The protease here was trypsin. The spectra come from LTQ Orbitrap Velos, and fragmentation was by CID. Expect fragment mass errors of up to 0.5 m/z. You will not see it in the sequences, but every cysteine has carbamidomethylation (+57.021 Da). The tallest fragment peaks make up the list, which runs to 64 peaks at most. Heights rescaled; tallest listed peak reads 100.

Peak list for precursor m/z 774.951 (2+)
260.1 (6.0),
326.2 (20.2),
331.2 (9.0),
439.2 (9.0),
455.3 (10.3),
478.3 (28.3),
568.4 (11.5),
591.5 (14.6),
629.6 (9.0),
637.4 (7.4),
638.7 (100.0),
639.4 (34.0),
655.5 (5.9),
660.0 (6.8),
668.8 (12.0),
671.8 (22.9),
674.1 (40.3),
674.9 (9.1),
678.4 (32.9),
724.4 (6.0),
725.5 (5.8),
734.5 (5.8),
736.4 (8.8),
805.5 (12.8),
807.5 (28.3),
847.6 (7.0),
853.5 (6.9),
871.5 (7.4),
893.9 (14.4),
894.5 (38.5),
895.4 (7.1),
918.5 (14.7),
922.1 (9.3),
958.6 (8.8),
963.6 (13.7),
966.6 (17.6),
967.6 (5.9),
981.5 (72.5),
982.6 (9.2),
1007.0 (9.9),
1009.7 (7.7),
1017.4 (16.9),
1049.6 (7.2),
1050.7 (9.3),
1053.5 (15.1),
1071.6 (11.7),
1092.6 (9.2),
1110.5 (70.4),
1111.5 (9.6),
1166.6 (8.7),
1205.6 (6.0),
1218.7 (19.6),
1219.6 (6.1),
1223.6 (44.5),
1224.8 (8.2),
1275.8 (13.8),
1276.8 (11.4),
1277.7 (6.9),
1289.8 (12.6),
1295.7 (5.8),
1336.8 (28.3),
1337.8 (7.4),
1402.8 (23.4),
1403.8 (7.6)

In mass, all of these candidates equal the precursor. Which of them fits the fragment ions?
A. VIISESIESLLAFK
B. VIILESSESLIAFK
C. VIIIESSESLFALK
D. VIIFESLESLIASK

Answer: C
How many b and y ions does each candidate match? 15 for A, 19 for B, 23 for C and 6 for D.

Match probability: 99%
Fragment ions:
260.1,y2+
326.2,b3+
331.2,y3+
478.3,y4+
568.4,b5+
591.5,y5+
637.4,b6-H2O+
655.5,b6+
660.0,y12-H2O++
668.8,y12++
678.4,y6+
724.4,b7-H2O+
807.5,y7+
853.5,b8-H2O+
871.5,b8+
894.5,y8+
895.4,y8+ 13C
958.6,b9+
963.6,y9-H2O+
981.5,y9+
982.6,y9+ 13C
1053.5,b10-H2O+
1071.6,b10+
1092.6,y10-H2O+
1110.5,y10+
1111.5,y10+ 13C
1205.6,y11-H2O+
1218.7,b11+
1219.6,b11+ 13C
1223.6,y11+
1224.8,y11+ 13C
1289.8,b12+
1336.8,y12+
1337.8,y12+ 13C
1402.8,b13+
1403.8,b13+ 13C